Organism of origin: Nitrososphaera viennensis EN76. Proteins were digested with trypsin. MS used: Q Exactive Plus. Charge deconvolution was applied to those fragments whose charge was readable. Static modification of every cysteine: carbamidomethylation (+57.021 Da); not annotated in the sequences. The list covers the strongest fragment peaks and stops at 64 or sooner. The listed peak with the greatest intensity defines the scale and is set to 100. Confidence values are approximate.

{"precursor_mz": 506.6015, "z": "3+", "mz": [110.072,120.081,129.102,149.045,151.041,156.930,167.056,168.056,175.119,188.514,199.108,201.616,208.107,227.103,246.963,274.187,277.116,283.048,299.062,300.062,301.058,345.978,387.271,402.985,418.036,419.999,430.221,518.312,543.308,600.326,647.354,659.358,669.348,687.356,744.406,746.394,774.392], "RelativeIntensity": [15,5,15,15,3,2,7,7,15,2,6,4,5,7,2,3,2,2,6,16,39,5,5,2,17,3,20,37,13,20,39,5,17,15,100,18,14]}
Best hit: RCIIGSSPEMLVR (confident)
Chemical formula: C63H112N20O19S2 | Calculated monoisotopic mass: 1516.7854 Da | Precursor mass error: -1.8 ppm | Intensity explained: 65% | Protein match: anthranilate synthase (trpE, A0A060HGE2) | Location: 255-267 | Organism: Nitrososphaera viennensis | Measured neutral mass: 1516.783 Da
Annotation:
* 744.406 = y6+
* 647.354 = y5+
* 518.312 = y4+
* 600.326 = b5+
* 430.221 = b3+
* 746.394 = a7+
* 669.348 = b6-H2O+
* 175.119 = y1+
* 687.356 = b6+
* 774.392 = b7+
* 543.308 = b4+
* 227.103 = int PE
* 199.108 = int PE-CO
* 387.271 = y3+
* 274.187 = y2+